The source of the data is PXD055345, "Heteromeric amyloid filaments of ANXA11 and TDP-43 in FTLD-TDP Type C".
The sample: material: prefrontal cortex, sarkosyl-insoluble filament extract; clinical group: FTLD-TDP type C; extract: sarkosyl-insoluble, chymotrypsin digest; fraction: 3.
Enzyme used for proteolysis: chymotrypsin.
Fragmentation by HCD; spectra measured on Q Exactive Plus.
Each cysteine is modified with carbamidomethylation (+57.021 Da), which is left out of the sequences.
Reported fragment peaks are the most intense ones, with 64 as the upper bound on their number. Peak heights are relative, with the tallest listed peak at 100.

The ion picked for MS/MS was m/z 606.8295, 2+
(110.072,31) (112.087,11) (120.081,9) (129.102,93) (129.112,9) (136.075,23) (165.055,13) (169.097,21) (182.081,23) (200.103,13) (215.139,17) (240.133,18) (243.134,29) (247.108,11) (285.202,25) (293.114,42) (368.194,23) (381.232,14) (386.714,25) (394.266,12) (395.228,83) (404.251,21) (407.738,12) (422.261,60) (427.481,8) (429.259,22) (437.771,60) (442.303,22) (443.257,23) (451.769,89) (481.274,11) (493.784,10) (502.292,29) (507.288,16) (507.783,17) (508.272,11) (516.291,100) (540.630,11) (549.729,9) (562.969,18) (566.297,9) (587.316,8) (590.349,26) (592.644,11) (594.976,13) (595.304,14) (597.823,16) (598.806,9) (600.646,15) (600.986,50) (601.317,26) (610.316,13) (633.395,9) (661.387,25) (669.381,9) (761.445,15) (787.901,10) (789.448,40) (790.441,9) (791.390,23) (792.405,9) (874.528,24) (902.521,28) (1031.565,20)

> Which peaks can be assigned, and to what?
immonium H (110.072); immonium R-NH3 (112.087); a1 (129.112); immonium Y (136.075); PA internal (169.097); y1 (182.081); AQ internal (200.103); LE-CO internal (215.139); PAA internal (240.133); LE internal (243.134); b2 (285.202); y2-H2O (293.114); PAAQ internal (368.194); b7-NH3²⁺ (386.714); a3 (394.266); b7²⁺ (395.228); b3-H2O (404.251); b3 (422.261); b8-NH3²⁺ (443.257); b8²⁺ (451.769); PAAQL internal (481.274); b4-NH3 (502.292); b9-H2O²⁺ (507.288); b9-NH3²⁺ (507.783); b9²⁺ (516.291); b5 (590.349); precursor-H2O²⁺ (597.823); PAAQLE internal (610.316); a6 (633.395); b6 (661.387); b7 (789.448); y7 (791.390); b8 (902.521); b9 (1031.565)

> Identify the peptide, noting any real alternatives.
RKHPAAQLEY, very high, 99%

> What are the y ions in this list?
y1 and y7.

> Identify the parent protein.
Malonate--CoA ligase ACSF3, mitochondrial (ACSF3, Q4G176), residues 127 to 136.

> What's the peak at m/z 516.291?
That's b9²⁺ at m/z 516.291, in other words the first 9 residues (RKHPAAQLE), charge 2+.

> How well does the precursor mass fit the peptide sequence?
m/z calculated: 606.8278. Resulting error: +2.8 ppm.